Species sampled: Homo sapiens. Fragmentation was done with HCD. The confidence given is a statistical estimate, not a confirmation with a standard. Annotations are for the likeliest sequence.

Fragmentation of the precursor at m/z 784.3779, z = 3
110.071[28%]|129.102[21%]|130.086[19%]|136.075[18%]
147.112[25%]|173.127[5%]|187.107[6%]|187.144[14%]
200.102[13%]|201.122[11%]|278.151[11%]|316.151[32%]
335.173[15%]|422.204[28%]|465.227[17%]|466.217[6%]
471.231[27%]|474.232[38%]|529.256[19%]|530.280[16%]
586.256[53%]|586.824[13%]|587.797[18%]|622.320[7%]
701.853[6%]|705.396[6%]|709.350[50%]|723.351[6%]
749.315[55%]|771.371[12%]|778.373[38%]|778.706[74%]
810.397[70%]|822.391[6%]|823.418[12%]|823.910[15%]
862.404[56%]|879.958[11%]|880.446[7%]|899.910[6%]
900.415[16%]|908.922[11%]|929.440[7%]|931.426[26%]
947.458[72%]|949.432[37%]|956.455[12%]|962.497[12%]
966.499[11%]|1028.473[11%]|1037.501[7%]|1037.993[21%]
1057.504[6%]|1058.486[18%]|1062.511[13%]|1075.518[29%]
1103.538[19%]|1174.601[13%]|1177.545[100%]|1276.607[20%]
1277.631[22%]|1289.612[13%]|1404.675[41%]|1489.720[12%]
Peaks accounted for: 110.071 = imm. H | 129.102 = y1-H2O | 130.086 = y1-NH3 | 136.075 = imm. Y | 147.112 = y1 | 173.127 = IS-CO internal | 200.102 = AQ internal | 201.122 = IS internal | 278.151 = y2 | 316.151 = SLD internal | 335.173 = y3 | 422.204 = y4 | 465.227 = y9-H2O(2+) | 466.217 = b8-H2O(2+) | 471.231 = b4 | 474.232 = y9(2+) | 529.256 = y10-H2O(2+) | 586.256 = b5 | 587.797 = y11(2+) | 622.320 = y6 | 701.853 = y13(2+) | 709.350 = y7 | 749.315 = b6 | 771.371 = b13(2+) | 778.373 = p-H2O(3+) | 778.706 = p-NH3(3+) | 810.397 = y8 | 862.404 = b7 | 899.910 = b16-H2O(2+) | 900.415 = b16-NH3(2+) | 908.922 = b16(2+) | 929.440 = y9-H2O | 931.426 = b8-H2O | 947.458 = y9 | 949.432 = b8 | 956.455 = b17-H2O(2+) | 1028.473 = b19-H2O(2+) | 1037.501 = b19(2+) | 1057.504 = y10-H2O | 1058.486 = y10-NH3 | 1062.511 = b9 | 1075.518 = y10 | 1174.601 = y11 | 1177.545 = b10 | 1276.607 = b11 | 1289.612 = y12 | 1404.675 = b12 | 1489.720 = y14
Putative peptide: RAQDDYISLDVQHTSSISGMK
Confidence in the match: 99%
Modified residues: none | Monoisotopic mass: 2350.1223 Da | Explained intensity: 86% | Source protein: Intron Large complex component GCFC2 (GCFC2, P16383) | Protein's organism: Homo sapiens | Neutral mass: 2350.112 Da